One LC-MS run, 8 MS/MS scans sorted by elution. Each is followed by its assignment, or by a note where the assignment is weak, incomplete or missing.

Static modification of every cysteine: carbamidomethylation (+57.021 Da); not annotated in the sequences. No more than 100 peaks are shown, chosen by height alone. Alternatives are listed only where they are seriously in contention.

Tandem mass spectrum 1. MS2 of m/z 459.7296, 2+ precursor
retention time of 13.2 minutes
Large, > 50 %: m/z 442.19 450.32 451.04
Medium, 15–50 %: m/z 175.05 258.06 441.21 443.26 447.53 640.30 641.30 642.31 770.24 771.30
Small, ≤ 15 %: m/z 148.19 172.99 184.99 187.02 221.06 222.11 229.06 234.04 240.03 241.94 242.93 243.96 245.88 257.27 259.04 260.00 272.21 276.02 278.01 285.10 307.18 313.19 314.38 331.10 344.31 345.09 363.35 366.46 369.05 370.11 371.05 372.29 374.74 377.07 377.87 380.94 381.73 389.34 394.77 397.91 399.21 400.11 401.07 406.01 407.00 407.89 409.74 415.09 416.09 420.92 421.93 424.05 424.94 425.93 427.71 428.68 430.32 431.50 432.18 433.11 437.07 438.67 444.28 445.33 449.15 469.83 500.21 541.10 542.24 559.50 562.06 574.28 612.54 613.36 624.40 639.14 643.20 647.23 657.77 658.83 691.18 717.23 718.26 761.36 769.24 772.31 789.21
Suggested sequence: unassigned

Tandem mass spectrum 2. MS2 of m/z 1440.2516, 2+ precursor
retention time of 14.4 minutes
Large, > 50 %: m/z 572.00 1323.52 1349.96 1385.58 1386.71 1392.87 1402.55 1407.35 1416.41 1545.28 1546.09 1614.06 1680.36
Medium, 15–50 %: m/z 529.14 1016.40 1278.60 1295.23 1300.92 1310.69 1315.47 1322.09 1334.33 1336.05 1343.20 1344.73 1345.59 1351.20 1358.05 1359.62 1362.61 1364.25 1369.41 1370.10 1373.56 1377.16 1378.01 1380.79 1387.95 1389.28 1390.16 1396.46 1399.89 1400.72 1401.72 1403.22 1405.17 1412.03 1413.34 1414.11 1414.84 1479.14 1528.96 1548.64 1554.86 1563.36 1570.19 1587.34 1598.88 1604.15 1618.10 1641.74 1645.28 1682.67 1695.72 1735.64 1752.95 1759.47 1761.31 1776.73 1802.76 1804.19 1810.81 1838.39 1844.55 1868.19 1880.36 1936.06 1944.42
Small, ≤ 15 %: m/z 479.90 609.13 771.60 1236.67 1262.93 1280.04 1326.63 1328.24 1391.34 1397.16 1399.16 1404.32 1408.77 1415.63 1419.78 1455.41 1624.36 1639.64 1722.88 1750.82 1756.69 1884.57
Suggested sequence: unassigned

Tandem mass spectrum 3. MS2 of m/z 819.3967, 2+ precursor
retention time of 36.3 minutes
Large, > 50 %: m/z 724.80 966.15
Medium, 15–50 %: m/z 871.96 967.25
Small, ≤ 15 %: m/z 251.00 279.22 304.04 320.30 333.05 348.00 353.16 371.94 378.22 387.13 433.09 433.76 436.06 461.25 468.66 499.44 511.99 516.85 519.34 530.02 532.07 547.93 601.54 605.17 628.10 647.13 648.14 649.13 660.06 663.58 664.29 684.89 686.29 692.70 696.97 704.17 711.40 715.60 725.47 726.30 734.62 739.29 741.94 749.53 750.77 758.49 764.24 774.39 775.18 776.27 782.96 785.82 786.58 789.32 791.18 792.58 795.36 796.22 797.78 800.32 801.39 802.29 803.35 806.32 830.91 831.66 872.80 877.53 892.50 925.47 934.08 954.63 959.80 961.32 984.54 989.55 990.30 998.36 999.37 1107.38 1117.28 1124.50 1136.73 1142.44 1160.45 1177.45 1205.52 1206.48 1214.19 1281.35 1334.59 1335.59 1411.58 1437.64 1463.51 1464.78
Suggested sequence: (-17.03)-QVHISGIRDSEEER
Estimated confidence: 0.90
Bonds covered: 3 of 13
Annotated peaks: y2 +ER = 304.04, y5 +SEE = 649.13, b9 = 989.55, b11 +SE = 1205.52, b12 +E = 1334.59, y10-17 = 1160.45, b11 M+1 = 1206.48, b12 M+1 = 1335.59

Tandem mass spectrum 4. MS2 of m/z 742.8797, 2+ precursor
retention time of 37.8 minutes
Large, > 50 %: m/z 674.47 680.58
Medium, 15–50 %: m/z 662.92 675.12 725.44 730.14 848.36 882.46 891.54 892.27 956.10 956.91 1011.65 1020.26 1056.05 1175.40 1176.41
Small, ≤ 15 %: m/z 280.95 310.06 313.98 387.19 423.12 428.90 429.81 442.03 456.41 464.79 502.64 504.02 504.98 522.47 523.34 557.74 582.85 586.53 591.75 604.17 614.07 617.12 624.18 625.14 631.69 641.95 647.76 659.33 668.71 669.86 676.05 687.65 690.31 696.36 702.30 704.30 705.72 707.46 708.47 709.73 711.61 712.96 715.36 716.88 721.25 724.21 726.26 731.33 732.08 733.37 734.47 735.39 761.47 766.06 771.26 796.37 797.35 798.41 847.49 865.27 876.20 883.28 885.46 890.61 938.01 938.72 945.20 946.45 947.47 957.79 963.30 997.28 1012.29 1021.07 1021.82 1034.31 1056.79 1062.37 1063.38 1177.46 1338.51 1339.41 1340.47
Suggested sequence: RNQENFSSVLYK
Estimated confidence: 0.90
Bonds covered: 5 of 11
Annotated peaks: y2 +YK = 310.06, y3 +L = 423.12, y4 +V = 522.47, y6 +SS = 696.36, b8 = 963.30, b9 +V = 1062.37, b10 +L = 1175.40, b11 +Y = 1338.51, b6-18 = 771.26, b8-17 = 946.45, a7 = 848.36, y4 M+1 = 523.34, b8-17 M+1 = 947.47, b9 M+1 = 1063.38, b11 M+1 = 1339.41

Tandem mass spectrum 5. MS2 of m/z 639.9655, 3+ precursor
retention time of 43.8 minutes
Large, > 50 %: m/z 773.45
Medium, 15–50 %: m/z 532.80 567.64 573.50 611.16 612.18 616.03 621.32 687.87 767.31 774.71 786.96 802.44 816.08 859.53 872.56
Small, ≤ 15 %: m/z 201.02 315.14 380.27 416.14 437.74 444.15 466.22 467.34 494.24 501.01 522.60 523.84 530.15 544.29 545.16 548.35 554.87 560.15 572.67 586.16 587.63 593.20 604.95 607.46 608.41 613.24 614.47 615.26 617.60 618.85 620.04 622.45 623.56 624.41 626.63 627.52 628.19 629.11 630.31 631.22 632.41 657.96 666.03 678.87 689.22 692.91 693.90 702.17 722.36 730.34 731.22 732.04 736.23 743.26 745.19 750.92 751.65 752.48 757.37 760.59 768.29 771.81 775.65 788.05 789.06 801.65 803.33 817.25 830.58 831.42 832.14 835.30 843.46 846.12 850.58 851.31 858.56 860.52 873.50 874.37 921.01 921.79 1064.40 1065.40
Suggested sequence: SSGSRSPSPSGGSGWGSPQR
Estimated confidence: 0.99
Bonds covered: 6 of 19
Annotated peaks: y5 = 544.29, y6 +W = 730.34, y8 +SG = 874.37, y13^2 = 630.31, y19^3 = 611.16, b9 = 843.46, b15^2 = 687.87, y13-18^2 = 621.32, b17-18^2 = 750.92, y14^2 or b15-18^2 = 678.87, y18^2 or b19^2 = 872.56, y6 M+1 = 731.22

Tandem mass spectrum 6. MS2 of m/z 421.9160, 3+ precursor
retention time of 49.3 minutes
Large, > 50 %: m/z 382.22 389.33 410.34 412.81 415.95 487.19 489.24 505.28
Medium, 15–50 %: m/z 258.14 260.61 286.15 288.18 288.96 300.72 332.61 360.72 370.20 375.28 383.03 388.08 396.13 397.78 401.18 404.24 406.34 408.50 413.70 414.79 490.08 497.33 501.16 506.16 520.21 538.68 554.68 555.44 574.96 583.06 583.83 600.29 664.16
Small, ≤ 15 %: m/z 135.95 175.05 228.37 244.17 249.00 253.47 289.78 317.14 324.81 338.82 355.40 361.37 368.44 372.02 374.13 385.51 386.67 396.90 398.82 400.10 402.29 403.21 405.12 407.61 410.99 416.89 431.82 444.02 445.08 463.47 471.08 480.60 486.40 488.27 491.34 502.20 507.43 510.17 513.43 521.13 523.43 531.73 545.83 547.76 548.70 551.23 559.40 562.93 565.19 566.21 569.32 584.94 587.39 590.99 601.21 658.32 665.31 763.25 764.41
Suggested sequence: KSDGIYIINLK
Estimated confidence: 0.60
Annotated peaks: y3 +NLK = 374.13, y4 +I = 487.19, y5 +I = 600.29, y5^2 = 300.72, y6^2 +Y = 382.22, b4 = 388.08, b5 +I = 501.16, b6 +Y = 664.16, b6^2 = 332.61, b7^2 +I = 389.33, b10^2 or y10-18^2 = 559.40, p-18^3 = 415.95, Y immonium = 135.95, y4 M+1 = 488.27, b5 M+1 = 502.20, y5 M+1 = 601.21, b6 M+1 = 665.31

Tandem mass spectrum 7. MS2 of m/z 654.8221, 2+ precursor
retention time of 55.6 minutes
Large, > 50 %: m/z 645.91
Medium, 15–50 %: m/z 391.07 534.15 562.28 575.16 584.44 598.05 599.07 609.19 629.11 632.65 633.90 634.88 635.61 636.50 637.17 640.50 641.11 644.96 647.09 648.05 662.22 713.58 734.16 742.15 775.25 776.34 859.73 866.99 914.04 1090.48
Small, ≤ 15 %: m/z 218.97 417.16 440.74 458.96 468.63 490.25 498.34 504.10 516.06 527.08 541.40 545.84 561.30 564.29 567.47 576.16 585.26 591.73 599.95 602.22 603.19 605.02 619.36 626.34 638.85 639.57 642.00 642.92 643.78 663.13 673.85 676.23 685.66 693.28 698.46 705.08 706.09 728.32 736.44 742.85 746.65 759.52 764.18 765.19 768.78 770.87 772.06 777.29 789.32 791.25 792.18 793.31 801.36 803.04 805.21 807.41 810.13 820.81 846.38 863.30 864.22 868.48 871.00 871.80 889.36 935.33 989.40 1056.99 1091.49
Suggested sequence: SMTDVLSAEDIK
Estimated confidence: 0.99
Bonds covered: 6 of 11
Annotated peaks: y4 = 504.10, y5 +A = 575.16, y6 +S = 662.22, y7 +L = 775.25, y9 +DV = 989.40, y10 +T = 1090.48, y10^2 = 545.84, b2 +SM = 218.97, b5 +TDV = 534.15, b7 +LS = 734.16, b8 +A = 805.21, b5-18 = 516.06, p-18^2 = 645.91, y5 M+1 = 576.16, y6 M+1 = 663.13, y7 M+1 = 776.34, y10 M+1 = 1091.49

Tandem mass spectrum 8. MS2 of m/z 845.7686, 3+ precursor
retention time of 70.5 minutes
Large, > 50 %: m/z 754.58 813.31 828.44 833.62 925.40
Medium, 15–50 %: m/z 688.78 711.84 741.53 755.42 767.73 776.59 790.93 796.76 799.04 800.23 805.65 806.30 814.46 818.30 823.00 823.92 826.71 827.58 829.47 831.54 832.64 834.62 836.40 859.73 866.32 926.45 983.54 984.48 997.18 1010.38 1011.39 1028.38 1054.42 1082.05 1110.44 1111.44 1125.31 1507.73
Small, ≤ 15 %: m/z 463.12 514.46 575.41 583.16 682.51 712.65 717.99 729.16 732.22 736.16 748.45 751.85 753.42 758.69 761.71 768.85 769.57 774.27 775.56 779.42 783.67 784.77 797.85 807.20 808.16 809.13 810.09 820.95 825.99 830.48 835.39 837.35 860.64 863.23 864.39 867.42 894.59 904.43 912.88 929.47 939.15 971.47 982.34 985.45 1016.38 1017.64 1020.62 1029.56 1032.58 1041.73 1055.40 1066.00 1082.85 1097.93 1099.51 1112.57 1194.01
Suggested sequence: EQKEPVM(+15.99)AVPGDLAEPVPSLDLGK
Estimated confidence: 0.90
Bonds covered: 5 of 23
Annotated peaks: y8 = 828.44, y9 +P = 925.40, y10 +E = 1054.42, y15 = 1507.73, y15^2 = 754.58, y18^2 +M(+15.99)AV = 912.88, b9 = 1028.38, b14^2 = 741.53, b15^2 +E = 805.65, b9-18 = 1010.38, b9-17 or y20^2 = 1011.39, y9 M+1 = 926.45, b9 M+1 = 1029.56, y10 M+1 = 1055.40

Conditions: Protein digestion was performed with trypsin. Peptides were fragmented with CID. MS2 resolution: low (0.5 m/z tolerance).